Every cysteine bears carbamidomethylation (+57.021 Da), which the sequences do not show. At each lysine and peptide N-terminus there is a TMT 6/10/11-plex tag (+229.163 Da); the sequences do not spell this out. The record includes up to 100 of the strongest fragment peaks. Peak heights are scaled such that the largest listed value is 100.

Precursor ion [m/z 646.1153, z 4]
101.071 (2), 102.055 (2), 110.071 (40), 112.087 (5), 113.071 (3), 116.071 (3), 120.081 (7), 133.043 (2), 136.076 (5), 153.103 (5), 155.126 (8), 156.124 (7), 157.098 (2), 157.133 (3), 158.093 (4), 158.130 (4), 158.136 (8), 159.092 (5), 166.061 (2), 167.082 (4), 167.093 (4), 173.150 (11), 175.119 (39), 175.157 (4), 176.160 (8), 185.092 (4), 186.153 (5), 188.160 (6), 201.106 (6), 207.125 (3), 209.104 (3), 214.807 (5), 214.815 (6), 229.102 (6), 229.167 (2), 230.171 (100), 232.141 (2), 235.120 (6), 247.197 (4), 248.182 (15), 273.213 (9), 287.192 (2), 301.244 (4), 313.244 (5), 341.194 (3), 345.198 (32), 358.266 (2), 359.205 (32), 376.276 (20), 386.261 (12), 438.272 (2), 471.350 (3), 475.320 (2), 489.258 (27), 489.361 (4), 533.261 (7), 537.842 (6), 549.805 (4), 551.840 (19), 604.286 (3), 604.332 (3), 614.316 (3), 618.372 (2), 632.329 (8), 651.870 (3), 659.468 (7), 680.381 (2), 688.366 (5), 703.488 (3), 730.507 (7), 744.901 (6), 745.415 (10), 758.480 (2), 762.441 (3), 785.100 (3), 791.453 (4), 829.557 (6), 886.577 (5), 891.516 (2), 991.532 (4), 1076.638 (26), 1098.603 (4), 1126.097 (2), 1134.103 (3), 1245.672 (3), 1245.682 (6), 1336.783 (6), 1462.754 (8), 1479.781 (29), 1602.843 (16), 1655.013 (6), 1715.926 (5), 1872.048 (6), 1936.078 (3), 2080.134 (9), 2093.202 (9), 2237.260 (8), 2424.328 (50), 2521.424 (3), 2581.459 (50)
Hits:
- N[Deamidated]GMVLKPHFHKDWQR (99%)
Formula: C110[13C]12H188N29[15N]3O27S | Monoisotopic mass: 2580.4356 Da | Intensity explained: 49% | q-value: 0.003 | Protein's organism: Homo sapiens | Measured neutral mass: 2580.432 Da | Order taken from the database: G2-M3, P7-H8, H10-K11, W13-Q14
Explained peaks:
mz,ion
101.071,Q immonium
110.071,H immonium
112.087,R-NH3 immonium
120.081,F immonium
158.093,y1-NH3
159.092,W immonium
175.119,y1
230.171,cleaved tag
345.198,b1
489.258,y3
533.261,b3
549.805,y6++
551.840,b6++
604.286,y4
604.332,a4
614.316,b4-H2O
632.329,b4
745.415,b5
991.532,int PHFHKD
1098.603,y6
1245.672,y7
1336.783,b8
1462.754,y9-NH3
1479.781,y9
2093.202,b12
2237.260,y14
2581.459,precursor

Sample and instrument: Source organism: Homo sapiens. Recorded for this sample: strain: iPSC line with NKX2-1 GFP and SFTPC tdTomato reporters; material: iPSC-derived alveolar epithelial type 2 cells; genotype: doxycycline-inducible KRAS G12D in AAVS1; extract: whole proteome; tmt mix: doxycycline vs vehicle. The digestion used trypsin. Note that the instrument was Q Exactive HF-X. Fragment peaks have been charge-reduced to 1+ wherever their charge could be determined.